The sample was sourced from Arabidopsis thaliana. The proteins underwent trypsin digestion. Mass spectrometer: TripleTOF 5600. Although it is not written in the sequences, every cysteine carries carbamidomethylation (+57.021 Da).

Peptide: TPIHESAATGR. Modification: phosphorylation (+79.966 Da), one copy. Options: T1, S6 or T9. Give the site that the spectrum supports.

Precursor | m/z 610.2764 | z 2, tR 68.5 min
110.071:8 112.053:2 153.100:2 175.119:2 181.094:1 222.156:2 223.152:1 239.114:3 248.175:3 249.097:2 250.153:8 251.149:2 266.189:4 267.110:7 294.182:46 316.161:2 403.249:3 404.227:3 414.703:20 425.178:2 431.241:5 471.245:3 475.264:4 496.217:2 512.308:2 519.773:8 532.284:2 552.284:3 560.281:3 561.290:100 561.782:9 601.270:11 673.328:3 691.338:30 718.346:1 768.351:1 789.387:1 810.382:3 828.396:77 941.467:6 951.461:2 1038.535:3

T1 bears the modification, and the peptide is T[Phospho]PIHESAATGR. y8++ at 414.703, y7 at 691.338 and y8 at 828.396: consistent with T1, not with S6. The signal assigned to y8++ at 414.703, y7 at 691.338 and y8 at 828.396 is compatible with T1 and not with T9.

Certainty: near certain, 99%
Ions assigned:
- imm H, 110.071
- y1, 175.119
- int. HE-CO, 239.114
- int. HE-H2O, 249.097
- int. IH, 251.149
- int. HE, 267.110
- b3-H3PO4, 294.182
- y3-NH3, 316.161
- y4, 404.227
- y8++, 414.703
- int. HESA, 425.178
- b4-H3PO4, 431.241
- y9++, 471.245
- y5, 475.264
- y10++, 519.773
- b5-H3PO4, 560.281
- prec-H3PO4++, 561.290
- prec-H2O++, 601.270
- y7-H2O, 673.328
- y7, 691.338
- b8-H3PO4, 789.387
- y8-H2O, 810.382
- y8, 828.396
- y10, 1038.535